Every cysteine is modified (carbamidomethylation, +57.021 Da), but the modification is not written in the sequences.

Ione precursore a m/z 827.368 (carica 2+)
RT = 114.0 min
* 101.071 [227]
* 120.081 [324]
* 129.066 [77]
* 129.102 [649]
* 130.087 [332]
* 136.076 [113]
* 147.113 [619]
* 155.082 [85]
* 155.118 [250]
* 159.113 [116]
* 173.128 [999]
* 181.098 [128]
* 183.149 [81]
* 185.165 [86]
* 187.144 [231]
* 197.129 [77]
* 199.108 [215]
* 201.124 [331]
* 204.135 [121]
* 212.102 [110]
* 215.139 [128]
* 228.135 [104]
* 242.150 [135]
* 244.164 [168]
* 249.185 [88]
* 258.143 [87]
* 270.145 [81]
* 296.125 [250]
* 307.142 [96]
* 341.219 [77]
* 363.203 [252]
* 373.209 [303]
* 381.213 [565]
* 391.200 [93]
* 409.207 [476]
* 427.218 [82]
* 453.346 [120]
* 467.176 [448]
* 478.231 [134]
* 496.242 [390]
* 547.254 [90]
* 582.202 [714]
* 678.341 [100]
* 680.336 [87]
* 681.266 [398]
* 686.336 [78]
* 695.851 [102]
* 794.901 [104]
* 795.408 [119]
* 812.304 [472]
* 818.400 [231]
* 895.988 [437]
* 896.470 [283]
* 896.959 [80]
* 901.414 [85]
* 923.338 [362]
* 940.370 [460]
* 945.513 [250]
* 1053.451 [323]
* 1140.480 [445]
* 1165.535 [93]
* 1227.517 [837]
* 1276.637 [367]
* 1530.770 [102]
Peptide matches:
  EPSISSIQMVDCCK (prob. 99%)
Modified residues: only the fixed ones
From protein: T-cell activation inhibitor, mitochondrial (TCAIM, Q8N3R3)
Species: Homo sapiens
Measured neutral mass: 1652.721 Da
Order taken from the database: E1-I4
Ion assignments:
y1 147.113
y2 307.142
y3 467.176
y4 582.202
y5 681.266
y6 812.304
y7 940.370
y8 1053.451
y9 1140.480
y10 1227.517
b4 427.218
y1-H2O 129.102
y1-NH3 130.087
y7-NH3 923.338
b3-H2O 296.125
b4-H2O 409.207
b5-H2O 496.242
a2 199.108
int SI-CO 173.128
int SI 201.124
int IQ 242.150
imm Q 101.071

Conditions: Species sampled: Homo sapiens. Experimental condition: method: Q Exactive, LC-MS/MS. Digestion protease: trypsin. Peptide fragmentation: HCD.